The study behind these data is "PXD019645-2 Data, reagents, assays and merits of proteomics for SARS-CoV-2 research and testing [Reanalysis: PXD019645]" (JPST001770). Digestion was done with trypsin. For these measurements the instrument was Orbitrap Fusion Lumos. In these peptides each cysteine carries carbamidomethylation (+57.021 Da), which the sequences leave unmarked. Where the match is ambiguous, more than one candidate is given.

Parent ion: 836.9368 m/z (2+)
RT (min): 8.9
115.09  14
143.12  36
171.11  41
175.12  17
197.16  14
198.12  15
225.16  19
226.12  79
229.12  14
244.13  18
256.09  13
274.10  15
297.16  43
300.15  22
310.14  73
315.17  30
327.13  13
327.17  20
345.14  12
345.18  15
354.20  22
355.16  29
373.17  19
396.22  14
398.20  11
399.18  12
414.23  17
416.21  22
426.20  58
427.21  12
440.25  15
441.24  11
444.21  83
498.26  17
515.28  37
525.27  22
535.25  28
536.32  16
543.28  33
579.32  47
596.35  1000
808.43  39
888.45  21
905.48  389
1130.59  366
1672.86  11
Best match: AVESGVPQPPDPPVQR, probability 99%
Elemental formula: C73H117N21O24
Monoisotopic mass: 1671.8580 Da
Bonds covered: 8 of 15
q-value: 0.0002
Observed mass: 1671.859 Da
Peak assignments:
  143.12 a2
  171.11 b2
  175.12 y1
  198.12 internal-PQ-CO
  226.12 internal-PQ
  229.12 internal-VE
  244.13 internal-SGV
  256.09 internal-ESG-H2O
  274.10 internal-ESG
  300.15 b3
  310.14 internal-PPD
  373.17 internal-VESG
  416.21 a5
  426.20 b5-H2O
  444.21 b5
  515.28 a6
  525.27 b6-H2O
  535.25 internal-PQPPD
  543.28 b6
  579.32 y5-NH3
  596.35 y5
  808.43 y7
  888.45 y8-NH3
  905.48 y8
  1130.59 y10
  1672.86 parent